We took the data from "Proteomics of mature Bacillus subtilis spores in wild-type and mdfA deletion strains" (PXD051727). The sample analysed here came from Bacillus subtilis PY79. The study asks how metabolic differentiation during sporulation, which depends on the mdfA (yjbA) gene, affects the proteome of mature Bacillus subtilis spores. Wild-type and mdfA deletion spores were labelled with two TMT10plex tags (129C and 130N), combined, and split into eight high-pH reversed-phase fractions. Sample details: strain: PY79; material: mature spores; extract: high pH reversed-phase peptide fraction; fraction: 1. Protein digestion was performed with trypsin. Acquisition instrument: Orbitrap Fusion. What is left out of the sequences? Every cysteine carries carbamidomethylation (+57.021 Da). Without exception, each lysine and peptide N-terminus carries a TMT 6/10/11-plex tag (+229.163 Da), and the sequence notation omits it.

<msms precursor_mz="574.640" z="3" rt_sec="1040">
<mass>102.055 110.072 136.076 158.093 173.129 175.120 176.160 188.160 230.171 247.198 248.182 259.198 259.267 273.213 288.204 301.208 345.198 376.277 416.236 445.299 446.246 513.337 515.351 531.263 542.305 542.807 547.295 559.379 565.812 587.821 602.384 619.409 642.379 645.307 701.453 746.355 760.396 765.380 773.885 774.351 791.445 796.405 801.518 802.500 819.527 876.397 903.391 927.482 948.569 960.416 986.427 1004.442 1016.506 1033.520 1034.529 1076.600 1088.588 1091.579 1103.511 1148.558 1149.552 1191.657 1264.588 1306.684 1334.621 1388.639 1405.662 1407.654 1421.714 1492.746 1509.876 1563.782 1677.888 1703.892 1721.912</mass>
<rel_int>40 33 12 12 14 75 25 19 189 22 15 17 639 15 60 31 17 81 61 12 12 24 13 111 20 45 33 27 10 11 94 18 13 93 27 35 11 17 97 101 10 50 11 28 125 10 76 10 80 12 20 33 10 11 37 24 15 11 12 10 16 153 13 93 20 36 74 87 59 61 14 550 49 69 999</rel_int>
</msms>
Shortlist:
#1 ADDNEETVSKR (0.99)
Monoisotopic mass: 1720.8997 Da
Bond coverage: 9 of 10
From protein: Adenylate kinase (adk, P16304)
Observed mass: 1720.898 Da
Annotation:
175.120 → y1
619.409 → y3
819.527 → y5
948.569 → y6
1191.657 → y8
1306.684 → y9
1421.714 → y10
301.208 → b1
416.236 → b2
531.263 → b3
645.307 → b4
774.351 → b5
903.391 → b6
1004.442 → b7
1103.511 → b8
158.093 → y1-NH3
515.351 → y2-NH3
602.384 → y3-NH3
701.453 → y4-NH3
801.518 → y5-H2O
802.500 → y5-NH3
587.821 → y8-NH3++
986.427 → b7-H2O
273.213 → a1
746.355 → a5
1721.912 → p
102.055 → immonium E
230.171 → whole tag